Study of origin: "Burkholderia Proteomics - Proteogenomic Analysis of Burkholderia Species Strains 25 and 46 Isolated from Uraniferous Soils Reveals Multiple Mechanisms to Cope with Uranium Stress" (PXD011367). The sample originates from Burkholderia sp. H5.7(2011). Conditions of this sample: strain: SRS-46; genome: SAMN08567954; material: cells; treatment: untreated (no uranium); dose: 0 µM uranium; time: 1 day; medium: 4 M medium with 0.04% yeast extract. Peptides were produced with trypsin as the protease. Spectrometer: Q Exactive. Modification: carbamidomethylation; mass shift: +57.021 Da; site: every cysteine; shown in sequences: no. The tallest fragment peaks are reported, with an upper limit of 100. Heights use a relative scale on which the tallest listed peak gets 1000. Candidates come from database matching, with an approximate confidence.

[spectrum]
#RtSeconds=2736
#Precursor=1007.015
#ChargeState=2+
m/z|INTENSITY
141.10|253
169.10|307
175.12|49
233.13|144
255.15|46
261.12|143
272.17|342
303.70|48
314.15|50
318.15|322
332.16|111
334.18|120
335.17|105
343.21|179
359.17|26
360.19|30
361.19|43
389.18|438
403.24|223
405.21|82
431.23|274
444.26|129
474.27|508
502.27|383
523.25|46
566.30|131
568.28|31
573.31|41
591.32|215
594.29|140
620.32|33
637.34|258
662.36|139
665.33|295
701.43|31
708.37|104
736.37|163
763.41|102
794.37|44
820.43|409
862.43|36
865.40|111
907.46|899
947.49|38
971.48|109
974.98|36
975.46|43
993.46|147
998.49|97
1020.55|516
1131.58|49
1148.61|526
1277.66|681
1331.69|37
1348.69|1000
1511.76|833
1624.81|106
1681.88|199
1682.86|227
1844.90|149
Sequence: APYGLYAEQLSGTAFTAPR - secure
Mods: none | Bond coverage: 18 of 18 | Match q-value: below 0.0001 | Precursor neutral mass: 2012.015 Da
Assigned peaks: 175.12 -> y_1 | 272.17 -> y_2 | 343.21 -> y_3 | 444.26 -> y_4 | 591.32 -> y_5 | 662.36 -> y_6 | 763.41 -> y_7 | 820.43 -> y_8 | 907.46 -> y_9 | 1020.55 -> y_10 | 1148.61 -> y_11 | 1277.66 -> y_12 | 1348.69 -> y_13 | 1511.76 -> y_14 | 1624.81 -> y_15 | 1681.88 -> y_16 | 1844.90 -> y_17 | 971.48 -> y_18^2 | 169.10 -> b_2 | 332.16 -> b_3 | 389.18 -> b_4 | 502.27 -> b_5 | 665.33 -> b_6 | 736.37 -> b_7 | 865.40 -> b_8 | 993.46 -> b_9 | 255.15 -> y_2-NH3 | 573.31 -> y_5-H2O | 1131.58 -> y_11-NH3 | 566.30 -> y_11-NH3^2 | 314.15 -> b_3-H2O | 975.46 -> b_9-H2O | 141.10 -> a_2 | 361.19 -> a_4 | 474.27 -> a_5 | 637.34 -> a_6 | 708.37 -> a_7 | 998.49 -> precursor-NH3^2 | 233.13 -> int PY-CO | 261.12 -> int PY | 318.15 -> int PYG | 334.18 -> int YGL | 405.21 -> int GLYA | 431.23 -> int PYGL | 594.29 -> int PYGLY